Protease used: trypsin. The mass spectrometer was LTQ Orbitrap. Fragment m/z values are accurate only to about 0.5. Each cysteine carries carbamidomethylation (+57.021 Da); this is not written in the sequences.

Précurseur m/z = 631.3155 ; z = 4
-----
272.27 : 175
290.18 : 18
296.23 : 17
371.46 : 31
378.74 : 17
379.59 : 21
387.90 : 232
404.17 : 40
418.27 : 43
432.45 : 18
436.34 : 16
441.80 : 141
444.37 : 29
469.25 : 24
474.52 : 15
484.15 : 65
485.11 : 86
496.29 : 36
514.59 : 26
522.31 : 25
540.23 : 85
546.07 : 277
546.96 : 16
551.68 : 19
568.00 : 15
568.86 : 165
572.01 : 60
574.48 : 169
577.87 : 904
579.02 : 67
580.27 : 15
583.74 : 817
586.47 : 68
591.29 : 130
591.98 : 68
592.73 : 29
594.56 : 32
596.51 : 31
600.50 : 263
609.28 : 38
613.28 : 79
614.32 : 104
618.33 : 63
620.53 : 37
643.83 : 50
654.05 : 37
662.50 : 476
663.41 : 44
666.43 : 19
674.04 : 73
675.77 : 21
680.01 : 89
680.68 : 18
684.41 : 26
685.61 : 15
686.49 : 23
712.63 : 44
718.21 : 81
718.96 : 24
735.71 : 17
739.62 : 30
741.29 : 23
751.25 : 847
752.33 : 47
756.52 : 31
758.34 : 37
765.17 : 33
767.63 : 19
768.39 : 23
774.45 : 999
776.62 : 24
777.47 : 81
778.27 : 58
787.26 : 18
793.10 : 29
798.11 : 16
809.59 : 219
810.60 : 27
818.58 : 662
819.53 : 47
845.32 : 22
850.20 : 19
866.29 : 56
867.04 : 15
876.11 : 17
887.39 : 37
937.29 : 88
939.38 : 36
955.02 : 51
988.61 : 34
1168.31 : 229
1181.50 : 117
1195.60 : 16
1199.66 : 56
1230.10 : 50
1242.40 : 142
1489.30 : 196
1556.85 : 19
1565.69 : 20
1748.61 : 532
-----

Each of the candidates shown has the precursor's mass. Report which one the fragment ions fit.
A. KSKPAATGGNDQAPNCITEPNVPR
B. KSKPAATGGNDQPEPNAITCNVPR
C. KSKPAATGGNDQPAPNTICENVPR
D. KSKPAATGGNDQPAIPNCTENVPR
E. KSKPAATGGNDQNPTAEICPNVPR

Result: C, KSKPAATGGNDQPAPNTICENVPR.

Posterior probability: 99%
Explained peaks:
* 774.45 = y6
* 577.87 = b18-H2O 3+ or b12 2+
* 751.25 = b22 3+
* 583.74 = b18 3+
* 818.58 = b17 2+
* 662.50 = b14 2+
* 546.07 = b17 3+
* 600.50 = y10 2+
* 387.90 = y6 2+
* 809.59 = b17-H2O 2+
* 272.27 = y2
* 1181.50 = y10-H2O
* 614.32 = y5
* 680.01 = b20 3+
* 485.11 = y4
* 718.21 = b21 3+
* 1199.66 = y10
* 955.02 = b19 2+
* 887.39 = y7
* 988.61 = y8
* 756.52 = y6-H2O
* 444.37 = y7 2+
* 741.29 = b8